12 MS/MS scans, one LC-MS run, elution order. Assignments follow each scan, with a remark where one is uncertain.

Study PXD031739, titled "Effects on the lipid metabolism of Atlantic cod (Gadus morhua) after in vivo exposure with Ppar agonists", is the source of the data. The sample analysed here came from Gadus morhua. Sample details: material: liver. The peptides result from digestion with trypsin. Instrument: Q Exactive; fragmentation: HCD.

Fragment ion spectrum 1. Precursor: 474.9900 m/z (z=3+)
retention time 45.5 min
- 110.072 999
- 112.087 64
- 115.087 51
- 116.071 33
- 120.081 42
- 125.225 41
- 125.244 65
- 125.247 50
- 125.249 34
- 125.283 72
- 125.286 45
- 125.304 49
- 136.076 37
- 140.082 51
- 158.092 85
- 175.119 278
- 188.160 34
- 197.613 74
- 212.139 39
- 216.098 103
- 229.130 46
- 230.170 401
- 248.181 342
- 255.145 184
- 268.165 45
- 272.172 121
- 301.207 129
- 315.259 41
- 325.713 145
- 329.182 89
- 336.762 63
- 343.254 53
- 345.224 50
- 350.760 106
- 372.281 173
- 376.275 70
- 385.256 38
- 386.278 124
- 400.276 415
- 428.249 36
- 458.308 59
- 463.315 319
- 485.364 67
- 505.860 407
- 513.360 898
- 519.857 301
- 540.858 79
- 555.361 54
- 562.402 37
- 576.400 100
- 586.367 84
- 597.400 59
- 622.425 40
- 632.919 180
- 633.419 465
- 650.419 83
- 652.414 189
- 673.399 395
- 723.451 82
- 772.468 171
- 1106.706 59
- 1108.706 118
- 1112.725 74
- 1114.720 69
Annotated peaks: immonium R-NH3 at 112.087; y1-NH3 at 158.092; y1 at 175.119; cleaved tag at 230.170; y2-NH3 at 255.145; internal-PGI at 268.165; y2 at 272.172; a1 at 315.259; b1 at 343.254; b2++ at 350.760; y3 at 385.256; b3++ at 386.278; b5++ at 463.315; b6++ at 519.857; y8++ at 540.858; y5 at 555.361; b7++ at 576.400; y6 at 652.414; y7 at 723.451
Proposed peptide: [+229.1629]-LK[+229.1629]APGIIPR
P(correct): 99%
Other possibilities: -
Mods: a TMT 6/10/11-plex tag on the N-terminus and a TMT 6/10/11-plex tag on K2; Chemical formula: C61[13C]8H121N15[15N]2O14; Calculated mass: 1421.9488 Da; Share of listed intensity explained: 29%; Bond coverage: 8 of 8; Source protein: ATP synthase subunit alpha (atp5fa1, A0A8C5BS87)

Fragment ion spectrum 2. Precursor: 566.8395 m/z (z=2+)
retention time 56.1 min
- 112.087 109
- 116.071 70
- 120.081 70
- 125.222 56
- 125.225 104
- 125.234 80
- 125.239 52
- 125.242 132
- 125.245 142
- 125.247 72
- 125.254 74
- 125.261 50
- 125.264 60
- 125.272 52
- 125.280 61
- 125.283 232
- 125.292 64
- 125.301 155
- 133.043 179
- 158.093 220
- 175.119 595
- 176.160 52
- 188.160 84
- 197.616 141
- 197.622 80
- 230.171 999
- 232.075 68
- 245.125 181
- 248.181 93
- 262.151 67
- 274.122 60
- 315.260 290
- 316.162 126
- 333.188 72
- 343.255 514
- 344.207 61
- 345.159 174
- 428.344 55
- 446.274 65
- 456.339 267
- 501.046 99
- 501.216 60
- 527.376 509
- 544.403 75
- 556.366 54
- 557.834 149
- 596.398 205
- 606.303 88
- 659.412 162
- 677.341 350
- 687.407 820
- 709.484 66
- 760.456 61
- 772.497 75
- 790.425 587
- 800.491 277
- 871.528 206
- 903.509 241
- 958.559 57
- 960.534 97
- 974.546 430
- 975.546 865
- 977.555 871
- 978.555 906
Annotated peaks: immonium R-NH3 at 112.087; immonium C(cam) at 133.043; y1-NH3 at 158.093; y1 at 175.119; cleaved tag at 230.171; internal-AC[+57.0215] at 232.075; y2-NH3 at 245.125; y2 at 262.151; internal-C[+57.0215]I at 274.122; a1 at 315.260; y3-NH3 at 316.162; y3 at 333.188; b1 at 343.255; internal-LAC[+57.0215] at 345.159; a2 at 428.344; y4 at 446.274; b2 at 456.339; b3 at 527.376; p-H2O++ at 557.834; y5 at 606.303; a4 at 659.412; y6 at 677.341; b4 at 687.407; a5 at 772.497; y7 at 790.425; b5 at 800.491; b6 at 871.528; b7 at 958.559
Proposed peptide: [+229.1629]-LLAC[+57.0215]IASR
P(correct): 99%
Other possibilities: -
Mods: a TMT 6/10/11-plex tag on the N-terminus and carbamidomethylation on C4; Chemical formula: C46[13C]4H90N13[15N]O13S; Calculated mass: 1131.6637 Da; Share of listed intensity explained: 55%; Bond coverage: 7 of 7; Source protein: 40S ribosomal protein S8 (rps8a, A0A8C5D1P3)

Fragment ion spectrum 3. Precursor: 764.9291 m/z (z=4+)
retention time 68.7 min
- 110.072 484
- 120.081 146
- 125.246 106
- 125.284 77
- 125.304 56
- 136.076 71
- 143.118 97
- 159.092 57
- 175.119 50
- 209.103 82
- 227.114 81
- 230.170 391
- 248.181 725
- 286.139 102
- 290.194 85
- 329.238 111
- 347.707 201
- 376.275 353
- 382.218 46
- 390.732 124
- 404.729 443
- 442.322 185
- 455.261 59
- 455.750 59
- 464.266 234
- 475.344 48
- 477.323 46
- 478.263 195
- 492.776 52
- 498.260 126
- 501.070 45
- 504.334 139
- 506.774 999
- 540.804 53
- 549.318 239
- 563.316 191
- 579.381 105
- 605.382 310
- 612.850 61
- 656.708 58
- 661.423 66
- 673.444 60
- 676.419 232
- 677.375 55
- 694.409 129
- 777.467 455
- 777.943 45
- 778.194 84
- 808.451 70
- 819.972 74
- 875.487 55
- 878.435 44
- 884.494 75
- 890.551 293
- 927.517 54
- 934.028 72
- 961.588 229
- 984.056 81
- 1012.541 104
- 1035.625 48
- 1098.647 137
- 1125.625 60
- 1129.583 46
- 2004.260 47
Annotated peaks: immonium H at 110.072; immonium F at 120.081; internal-HA at 209.103; cleaved tag at 230.170; internal-VEG at 286.139; b3++ at 290.194; b1 at 329.238; b4++ at 347.707; y1 at 376.275; b5++ at 404.729; b2 at 442.322; b6++ at 478.263; b7-NH3++ at 498.260; y2 at 504.334; b7++ at 506.774; b8++ at 563.316; b3 at 579.381; y3 at 605.382; b9++ at 612.850; y4 at 676.419; b10++ at 677.375; b4 at 694.409; y5 at 777.467; b5 at 808.451; y6 at 890.551; y7 at 961.588; b7 at 1012.541; y8 at 1098.647; b8 at 1125.625
Proposed peptide: [+229.1629]-VIHDNFGIVEGLM[+15.9949]STVHAITATQK[+229.1629] as its M+1 isotope
P(correct): 90%
Other possibilities: -
Mods: a TMT 6/10/11-plex tag on the N-terminus, oxidation on M13 and a TMT 6/10/11-plex tag on K24; Chemical formula: C130[13C]8H225N33[15N]2O40S; Calculated mass: 3054.6578 Da; Share of listed intensity explained: 67%; Bond coverage: 18 of 23; Source protein: Glyceraldehyde-3-phosphate dehydrogenase (gapdh, A0A8C4ZDS6)

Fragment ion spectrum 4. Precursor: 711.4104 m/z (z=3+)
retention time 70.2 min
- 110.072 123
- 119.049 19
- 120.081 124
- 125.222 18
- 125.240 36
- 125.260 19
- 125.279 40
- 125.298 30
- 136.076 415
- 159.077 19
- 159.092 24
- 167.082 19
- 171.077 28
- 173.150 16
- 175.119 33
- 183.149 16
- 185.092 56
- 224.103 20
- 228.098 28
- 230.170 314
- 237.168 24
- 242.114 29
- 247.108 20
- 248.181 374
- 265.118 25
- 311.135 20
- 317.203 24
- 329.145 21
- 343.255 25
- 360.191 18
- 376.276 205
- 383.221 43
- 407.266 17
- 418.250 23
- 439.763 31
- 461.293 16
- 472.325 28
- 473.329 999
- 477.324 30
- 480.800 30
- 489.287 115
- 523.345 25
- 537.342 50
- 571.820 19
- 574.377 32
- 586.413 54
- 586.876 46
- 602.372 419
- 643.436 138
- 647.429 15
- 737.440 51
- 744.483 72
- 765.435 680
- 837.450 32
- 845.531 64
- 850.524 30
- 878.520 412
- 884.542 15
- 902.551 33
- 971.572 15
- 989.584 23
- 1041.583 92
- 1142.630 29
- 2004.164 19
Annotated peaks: immonium Y at 136.076; internal-GT at 159.077; cleaved tag at 230.170; y2++ at 237.168; internal-YT-H2O at 247.108; internal-YT at 265.118; b1 at 317.203; y1 at 376.276; b2 at 418.250; a3 at 461.293; y2 at 473.329; b3 at 489.287; a4 at 574.377; y3 at 586.413; b4 at 602.372; y4 at 643.436; a5 at 737.440; y5 at 744.483; b5 at 765.435; y6 at 845.531; a6 at 850.524; b6 at 878.520; y7-H2O at 884.542; y7 at 902.551; y8-H2O at 971.572; y8 at 989.584; b7 at 1041.583; b8 at 1142.630
Proposed peptide: [+229.1629]-STALYIYTSGTTGLPK[+229.1629] as its M+1 isotope
P(correct): 99%
Other possibilities: -
Mods: a TMT 6/10/11-plex tag on the N-terminus and a TMT 6/10/11-plex tag on K16; Chemical formula: C92[13C]8H161N19[15N]2O29; Calculated mass: 2130.1978 Da; Share of listed intensity explained: 74%; Bond coverage: 15 of 15; Source protein: long-chain-fatty-acid--CoA ligase (A0A8C4Z0W8)

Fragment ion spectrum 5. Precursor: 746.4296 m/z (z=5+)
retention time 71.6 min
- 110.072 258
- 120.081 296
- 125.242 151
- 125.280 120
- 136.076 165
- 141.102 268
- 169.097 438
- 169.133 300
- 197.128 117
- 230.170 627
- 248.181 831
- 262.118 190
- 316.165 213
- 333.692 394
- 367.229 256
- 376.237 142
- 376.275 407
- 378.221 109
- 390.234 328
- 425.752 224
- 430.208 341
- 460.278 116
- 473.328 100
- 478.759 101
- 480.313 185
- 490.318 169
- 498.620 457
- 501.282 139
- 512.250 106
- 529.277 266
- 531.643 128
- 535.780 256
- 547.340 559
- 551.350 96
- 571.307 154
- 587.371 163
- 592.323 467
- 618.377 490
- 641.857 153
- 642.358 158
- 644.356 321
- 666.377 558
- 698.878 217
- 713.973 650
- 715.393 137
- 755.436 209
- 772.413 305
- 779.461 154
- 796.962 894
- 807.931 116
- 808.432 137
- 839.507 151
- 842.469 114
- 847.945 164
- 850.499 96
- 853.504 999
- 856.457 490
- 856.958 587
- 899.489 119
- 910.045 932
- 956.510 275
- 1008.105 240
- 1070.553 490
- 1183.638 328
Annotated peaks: immonium H at 110.072; immonium F at 120.081; internal-PA-CO at 141.102; internal-PA at 169.097; internal-PV-CO at 169.133; internal-PV at 197.128; cleaved tag at 230.170; internal-FN at 262.118; internal-PAF at 316.165; b4++ at 333.692; b1 at 367.229; y1 at 376.275; y5++ at 378.221; b5++ at 390.234; b6++ at 425.752; internal-PAFN at 430.208; b9+++ at 460.278; y8++ at 478.759; b2 at 480.313; y2 at 490.318; b10+++ at 498.620; internal-PAFNV at 529.277; b11+++ at 531.643; y9++ at 535.780; y3 at 547.340; b3 at 551.350; y15+++ at 571.307; y10++ at 592.323; y4 at 618.377; y11++ at 641.857; internal-PAFNVI at 642.358; internal-GNK[+229.1629]D at 644.356; b4 at 666.377; y12++ at 698.878; y5 at 755.436; y13++ at 772.413; b5 at 779.461; b11++ at 796.962; y14++ at 807.931; y14++ 13C at 808.432; y6 at 842.469; y15-NH3++ at 847.945; b6 at 850.499; b12++ at 853.504; y15++ at 856.457; y15++ 13C at 856.958; y7 at 899.489; b13++ at 910.045; y8 at 956.510; b15++ at 1008.105; y9 at 1070.553; y10 at 1183.638
Proposed peptide: [+229.1629]-HIADLAGNK[+229.1629]DVILPVPAFNVINGGSHAGNK[+229.1629] as its M+2 isotope
P(correct): 99%
Other possibilities: -
Mods: a TMT 6/10/11-plex tag on the N-terminus, a TMT 6/10/11-plex tag on K9 and a TMT 6/10/11-plex tag on K30; Chemical formula: C159[13C]12H276N43[15N]3O46; Calculated mass: 3725.0985 Da; Share of listed intensity explained: 85%; Bond coverage: 26 of 29; Source protein: Beta-enolase (eno3, A0A8C5C5F8)

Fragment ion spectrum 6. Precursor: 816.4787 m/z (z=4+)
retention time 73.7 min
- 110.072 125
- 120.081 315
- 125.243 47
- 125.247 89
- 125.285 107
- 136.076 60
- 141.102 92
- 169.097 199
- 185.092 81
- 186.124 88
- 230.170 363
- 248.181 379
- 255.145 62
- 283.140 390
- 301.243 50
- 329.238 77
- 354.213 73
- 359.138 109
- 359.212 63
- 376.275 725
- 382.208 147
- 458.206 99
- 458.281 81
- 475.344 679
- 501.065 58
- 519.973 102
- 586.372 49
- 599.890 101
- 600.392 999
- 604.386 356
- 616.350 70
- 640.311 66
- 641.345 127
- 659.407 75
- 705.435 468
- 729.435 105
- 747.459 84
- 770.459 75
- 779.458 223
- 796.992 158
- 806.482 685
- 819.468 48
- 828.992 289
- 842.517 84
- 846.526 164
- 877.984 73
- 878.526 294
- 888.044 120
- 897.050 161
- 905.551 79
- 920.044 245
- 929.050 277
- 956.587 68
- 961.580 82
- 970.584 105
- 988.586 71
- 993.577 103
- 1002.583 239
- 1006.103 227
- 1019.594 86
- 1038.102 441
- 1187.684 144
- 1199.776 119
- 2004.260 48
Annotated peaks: immonium F at 120.081; internal-AP-CO at 141.102; internal-AP at 169.097; cleaved tag at 230.170; internal-PAN at 283.140; a1 at 301.243; b1 at 329.238; internal-PNM[+15.9949] at 359.138; y1 at 376.275; internal-PANV at 382.208; internal-PNM[+15.9949]V at 458.206; b2 at 458.281; y2 at 475.344; y3-H2O at 586.372; b7++ at 600.392; y3 at 604.386; b4 at 616.350; y4 at 705.435; b5 at 729.435; b10-H2O++ at 770.459; b10++ at 779.458; y5 at 806.482; b11++ at 828.992; b6 at 842.517; b12++ at 878.526; y6 at 905.551; b13-H2O++ at 920.044; b13++ at 929.050; b14-H2O++ at 993.577; b14++ at 1002.583; y7 at 1019.594; b15++ at 1038.102; y9 at 1187.684; b7 at 1199.776
Proposed peptide: [+229.1629]-VETGILK[+229.1629]PNM[+15.9949]VVTFAPANVTTEVK[+229.1629] as its M+1 isotope
P(correct): 98%
Other possibilities: -
Mods: a TMT 6/10/11-plex tag on the N-terminus, a TMT 6/10/11-plex tag on K7, oxidation on M10 and a TMT 6/10/11-plex tag on K24; Chemical formula: C139[13C]12H252N31[15N]3O42S; Calculated mass: 3260.8663 Da; Share of listed intensity explained: 74%; Bond coverage: 19 of 23

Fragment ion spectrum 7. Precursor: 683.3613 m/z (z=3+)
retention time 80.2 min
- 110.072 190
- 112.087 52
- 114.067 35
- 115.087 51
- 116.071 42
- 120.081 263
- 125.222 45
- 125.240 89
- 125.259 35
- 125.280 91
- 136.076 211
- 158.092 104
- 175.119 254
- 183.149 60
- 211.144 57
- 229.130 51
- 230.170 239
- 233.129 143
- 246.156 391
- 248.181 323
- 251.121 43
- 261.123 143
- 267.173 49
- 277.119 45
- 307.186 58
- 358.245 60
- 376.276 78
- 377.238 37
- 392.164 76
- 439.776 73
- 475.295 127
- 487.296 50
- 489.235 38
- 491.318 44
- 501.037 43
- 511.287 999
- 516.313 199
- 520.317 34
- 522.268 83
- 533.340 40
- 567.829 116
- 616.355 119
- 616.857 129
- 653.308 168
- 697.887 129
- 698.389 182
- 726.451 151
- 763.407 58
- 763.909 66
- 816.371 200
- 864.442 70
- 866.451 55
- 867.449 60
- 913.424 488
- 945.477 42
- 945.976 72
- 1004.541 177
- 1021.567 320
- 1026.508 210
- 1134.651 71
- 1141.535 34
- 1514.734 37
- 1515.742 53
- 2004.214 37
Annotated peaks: immonium R-NH3 at 112.087; immonium F at 120.081; immonium Y at 136.076; y1-NH3 at 158.092; y1 at 175.119; internal-PL-CO at 183.149; internal-PL at 211.144; y2-NH3 at 229.130; cleaved tag at 230.170; internal-PY-CO at 233.129; y2 at 246.156; internal-PY at 261.123; b2++ at 267.173; internal-FE at 277.119; b3-NH3++ at 307.186; b1 at 377.238; internal-PYM at 392.164; internal-PLYD at 489.235; b6++ at 511.287; b2-NH3 at 516.313; y4 at 522.268; b2 at 533.340; b7++ at 567.829; b8++ at 616.355; b8++ 13C at 616.857; y5 at 653.308; b9++ at 697.887; b9++ 13C at 698.389; b4-NH3 at 726.451; b10++ at 763.407; b10++ 13C at 763.909; y6 at 816.371; y7 at 913.424; b6-NH3 at 1004.541; b6 at 1021.567; y8 at 1026.508; b7 at 1134.651; y9 at 1141.535; y12 at 1514.734; y12 13C at 1515.742
Proposed peptide: [+229.1629]-FRPLYDIPYMFEAR as its M+1 isotope
P(correct): 99%
Other possibilities: -
Mods: a TMT 6/10/11-plex tag on the N-terminus; Chemical formula: C95[13C]4H144N21[15N]O23S; Calculated mass: 2046.0600 Da; Share of listed intensity explained: 78%; Bond coverage: 10 of 13

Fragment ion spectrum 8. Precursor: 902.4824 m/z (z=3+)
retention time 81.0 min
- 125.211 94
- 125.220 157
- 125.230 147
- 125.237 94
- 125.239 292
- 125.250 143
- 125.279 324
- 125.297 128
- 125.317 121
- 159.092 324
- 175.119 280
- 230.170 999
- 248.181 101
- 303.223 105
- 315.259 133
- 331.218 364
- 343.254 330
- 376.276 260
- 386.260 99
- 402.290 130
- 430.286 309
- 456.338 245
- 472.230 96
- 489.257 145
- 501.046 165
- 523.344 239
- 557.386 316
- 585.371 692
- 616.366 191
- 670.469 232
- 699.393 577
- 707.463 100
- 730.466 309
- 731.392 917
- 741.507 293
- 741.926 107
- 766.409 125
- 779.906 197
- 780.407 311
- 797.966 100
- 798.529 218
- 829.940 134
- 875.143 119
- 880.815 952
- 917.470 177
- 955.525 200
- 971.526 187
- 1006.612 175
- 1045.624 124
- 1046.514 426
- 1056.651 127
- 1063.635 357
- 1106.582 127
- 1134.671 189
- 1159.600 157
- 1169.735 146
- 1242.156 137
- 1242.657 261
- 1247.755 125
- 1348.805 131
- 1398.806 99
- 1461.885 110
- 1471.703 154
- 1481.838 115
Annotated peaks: immonium W at 159.092; y1 at 175.119; cleaved tag at 230.170; a1 at 303.223; b1 at 331.218; a2 at 402.290; b2 at 430.286; y3-NH3 at 472.230; y3 at 489.257; y7++ at 585.371; b3 at 616.366; y5 at 699.393; b4 at 731.392; p-CH4SO+++ at 880.815; b5 at 917.470; b6 at 1046.514; y6 at 1056.651; b7 at 1159.600; y7 at 1169.735; y9 at 1398.806; b10-CH4SO at 1471.703; y10-CH4SO at 1481.838
Proposed peptide: [+229.1629]-TVWDWELM[+15.9949]NDIK[+229.1629]PIWQR as its M+1 isotope
P(correct): 99%
Other possibilities: -
Mods: a TMT 6/10/11-plex tag on the N-terminus, oxidation on M8 and a TMT 6/10/11-plex tag on K12; Chemical formula: C120[13C]8H192N28[15N]2O32S; Calculated mass: 2703.4249 Da; Share of listed intensity explained: 49%; Bond coverage: 13 of 16

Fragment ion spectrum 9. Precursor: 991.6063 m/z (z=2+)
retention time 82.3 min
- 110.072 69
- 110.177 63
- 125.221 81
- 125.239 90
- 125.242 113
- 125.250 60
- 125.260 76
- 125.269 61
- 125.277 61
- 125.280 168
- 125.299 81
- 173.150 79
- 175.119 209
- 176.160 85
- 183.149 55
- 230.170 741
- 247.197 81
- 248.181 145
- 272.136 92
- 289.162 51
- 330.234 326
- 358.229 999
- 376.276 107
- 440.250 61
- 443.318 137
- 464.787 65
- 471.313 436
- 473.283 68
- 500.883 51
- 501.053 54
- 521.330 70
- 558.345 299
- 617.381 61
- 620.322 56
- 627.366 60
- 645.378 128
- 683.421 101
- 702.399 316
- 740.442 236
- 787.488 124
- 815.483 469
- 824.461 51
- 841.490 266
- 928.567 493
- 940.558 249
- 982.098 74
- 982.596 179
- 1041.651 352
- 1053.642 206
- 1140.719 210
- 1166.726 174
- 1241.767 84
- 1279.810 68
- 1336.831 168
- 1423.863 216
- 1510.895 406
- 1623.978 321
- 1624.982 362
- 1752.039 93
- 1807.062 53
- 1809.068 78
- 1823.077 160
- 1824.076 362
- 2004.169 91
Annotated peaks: y1 at 175.119; cleaved tag at 230.170; y2-NH3 at 272.136; y2 at 289.162; a1 at 330.234; b1 at 358.229; a2 at 443.318; b2 at 471.313; y4 at 473.283; b3 at 558.345; a4 at 617.381; b4-H2O at 627.366; b4 at 645.378; y6 at 683.421; b5 at 702.399; y7 at 740.442; a6 at 787.488; b6 at 815.483; y8-NH3 at 824.461; y8 at 841.490; b7 at 928.567; y9 at 940.558; p-H2O++ at 982.098; p-NH3++ at 982.596; b8 at 1041.651; y10 at 1053.642; b9 at 1140.719; y11 at 1166.726; b10 at 1241.767; y12 at 1279.810; y13 at 1336.831; y14 at 1423.863; y15 at 1510.895; y16 at 1623.978; y16 13C at 1624.982
Proposed peptide: [+229.1629]-QLSSGLLLVTGPLALNR as its M+1 isotope
P(correct): 99%
Other possibilities: -
Mods: a TMT 6/10/11-plex tag on the N-terminus; Chemical formula: C86[13C]4H158N23[15N]O25; Calculated mass: 1980.1935 Da; Share of listed intensity explained: 77%; Bond coverage: 14 of 16; Source protein: Large ribosomal subunit protein eL6 (rpl6, A0A8C4ZEL1)

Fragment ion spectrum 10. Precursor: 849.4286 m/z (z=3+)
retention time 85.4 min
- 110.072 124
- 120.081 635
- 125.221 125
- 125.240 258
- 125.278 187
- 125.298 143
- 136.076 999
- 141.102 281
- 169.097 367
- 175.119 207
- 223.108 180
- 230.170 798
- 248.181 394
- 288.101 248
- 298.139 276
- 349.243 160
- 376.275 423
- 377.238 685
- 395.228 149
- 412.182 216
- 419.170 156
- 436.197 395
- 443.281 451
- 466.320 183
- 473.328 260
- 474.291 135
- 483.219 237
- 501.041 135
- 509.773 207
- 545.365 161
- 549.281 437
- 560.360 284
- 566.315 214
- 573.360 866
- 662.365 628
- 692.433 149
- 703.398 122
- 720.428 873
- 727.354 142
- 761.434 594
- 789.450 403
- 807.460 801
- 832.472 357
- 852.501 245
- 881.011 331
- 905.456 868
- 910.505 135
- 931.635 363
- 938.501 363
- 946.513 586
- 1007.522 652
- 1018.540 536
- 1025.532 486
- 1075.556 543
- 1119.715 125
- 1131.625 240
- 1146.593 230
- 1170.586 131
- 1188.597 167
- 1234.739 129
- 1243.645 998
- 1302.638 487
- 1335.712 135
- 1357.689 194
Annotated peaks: immonium F at 120.081; immonium Y at 136.076; internal-PA-CO at 141.102; internal-PA at 169.097; y1 at 175.119; cleaved tag at 230.170; internal-PAE at 298.139; a1 at 349.243; b1 at 377.238; internal-NPAE at 412.182; y3-NH3 at 419.170; y3 at 436.197; b2 at 474.291; internal-PAENA at 483.219; a3 at 545.365; y4 at 549.281; b3 at 573.360; y5 at 662.365; a4 at 692.433; b4 at 720.428; y6 at 761.434; b5-H2O at 789.450; b5 at 807.460; y7 at 832.472; a6 at 910.505; b6 at 938.501; y8 at 946.513; b7-H2O at 1007.522; b7 at 1025.532; y9 at 1075.556; y10 at 1146.593; b8-H2O at 1170.586; b8 at 1188.597; y11 at 1243.645; b9 at 1302.638; y12 at 1357.689
Proposed peptide: [+229.1629]-FPVFSMSYNPAENAVLLC[+57.0215]TR as its M+1 isotope
P(correct): 99%
Other possibilities: -
Mods: a TMT 6/10/11-plex tag on the N-terminus and carbamidomethylation on C18; Chemical formula: C112[13C]4H178N27[15N]O32S2; Calculated mass: 2544.2708 Da; Share of listed intensity explained: 69%; Bond coverage: 18 of 19

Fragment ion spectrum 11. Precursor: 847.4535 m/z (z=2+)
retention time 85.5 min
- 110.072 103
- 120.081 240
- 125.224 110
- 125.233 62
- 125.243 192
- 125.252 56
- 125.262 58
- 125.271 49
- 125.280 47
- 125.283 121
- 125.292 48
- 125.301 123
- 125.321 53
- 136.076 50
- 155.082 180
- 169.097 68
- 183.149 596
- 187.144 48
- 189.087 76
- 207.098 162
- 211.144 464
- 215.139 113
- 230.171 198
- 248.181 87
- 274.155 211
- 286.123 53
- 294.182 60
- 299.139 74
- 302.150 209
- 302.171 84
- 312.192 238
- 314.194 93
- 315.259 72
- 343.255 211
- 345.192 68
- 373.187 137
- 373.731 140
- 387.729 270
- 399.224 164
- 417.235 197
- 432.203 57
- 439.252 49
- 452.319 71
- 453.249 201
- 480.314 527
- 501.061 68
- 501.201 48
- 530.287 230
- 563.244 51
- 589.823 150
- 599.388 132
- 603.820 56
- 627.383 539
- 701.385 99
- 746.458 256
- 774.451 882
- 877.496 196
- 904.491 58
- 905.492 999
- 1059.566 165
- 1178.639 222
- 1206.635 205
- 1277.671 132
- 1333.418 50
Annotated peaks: immonium H at 110.072; immonium F at 120.081; internal-PG at 155.082; internal-AP at 169.097; internal-PL-CO at 183.149; internal-LT-CO at 187.144; y2-H2O at 189.087; y2 at 207.098; internal-PL at 211.144; internal-LT at 215.139; cleaved tag at 230.171; internal-MPG at 286.123; internal-PLT-H2O at 294.182; internal-PGF at 302.150; y3-H2O at 302.171; internal-PLT at 312.192; a1 at 315.259; b1 at 343.255; internal-PGFA at 373.187; y4-H2O at 399.224; y4 at 417.235; internal-HFF at 432.203; a2 at 452.319; b2 at 480.314; b7++ at 530.287; internal-HFFM at 563.244; a3 at 599.388; b8++ at 603.820; b3 at 627.383; a4 at 746.458; b4 at 774.451; a5 at 877.496; b5 at 905.492; b7 at 1059.566; a8 at 1178.639; b8 at 1206.635; b9 at 1277.671
Proposed peptide: [+229.1629]-LHFFMPGFAPLTS
P(correct): 99%
Other possibilities: -
Mods: a TMT 6/10/11-plex tag on the N-terminus; Chemical formula: C80[13C]4H121N16[15N]O18S; Calculated mass: 1692.8901 Da; Share of listed intensity explained: 76%; Bond coverage: 9 of 12

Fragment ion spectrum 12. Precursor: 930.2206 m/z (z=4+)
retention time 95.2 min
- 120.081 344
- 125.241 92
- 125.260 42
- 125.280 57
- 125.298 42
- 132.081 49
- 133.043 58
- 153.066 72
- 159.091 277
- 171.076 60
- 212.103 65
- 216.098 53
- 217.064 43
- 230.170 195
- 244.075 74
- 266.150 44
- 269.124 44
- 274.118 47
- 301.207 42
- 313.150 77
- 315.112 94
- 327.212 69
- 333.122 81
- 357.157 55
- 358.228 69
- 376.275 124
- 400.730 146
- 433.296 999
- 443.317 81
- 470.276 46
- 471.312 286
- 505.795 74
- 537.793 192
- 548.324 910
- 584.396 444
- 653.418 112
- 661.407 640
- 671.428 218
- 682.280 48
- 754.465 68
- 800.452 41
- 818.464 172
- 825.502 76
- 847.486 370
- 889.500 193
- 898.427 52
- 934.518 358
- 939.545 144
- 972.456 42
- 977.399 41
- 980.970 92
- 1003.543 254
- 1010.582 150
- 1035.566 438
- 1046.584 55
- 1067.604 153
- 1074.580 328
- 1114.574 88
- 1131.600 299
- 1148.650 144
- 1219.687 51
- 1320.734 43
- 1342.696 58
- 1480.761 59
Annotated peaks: immonium F at 120.081; immonium C(cam) at 133.043; immonium W at 159.091; internal-PN at 212.103; internal-NT at 216.098; cleaved tag at 230.170; y3-NH3++ at 266.150; internal-GPN at 269.124; internal-SW at 274.118; b1 at 301.207; internal-PNT at 313.150; internal-M[+15.9949]AN at 333.122; b2 at 358.228; y1 at 376.275; y2 at 433.296; a3 at 443.317; b3 at 471.312; y3 at 548.324; b4 at 584.396; b5-H2O at 653.418; y4 at 661.407; b5 at 671.428; b6-CH4SO at 754.465; b6-H2O at 800.452; b6 at 818.464; b7-CH4SO at 825.502; y5 at 847.486; b7 at 889.500; y6 at 934.518; b8-CH4SO at 939.545; b8 at 1003.543; b9-CH4SO at 1010.582; y7 at 1035.566; a9 at 1046.584; b10-CH4SO at 1067.604; b9 at 1074.580; b10-NH3 at 1114.574; b10 at 1131.600; y8 at 1148.650; y9 at 1219.687; y10 at 1320.734; b12 at 1342.696; y11 at 1480.761
Proposed peptide: [+229.1629]-AGILSM[+15.9949]ANAGPNTN[+0.9840]GSQFFIC[+57.0215]TAITSWLDGK[+229.1629]
P(correct): 80%
Other possibilities: -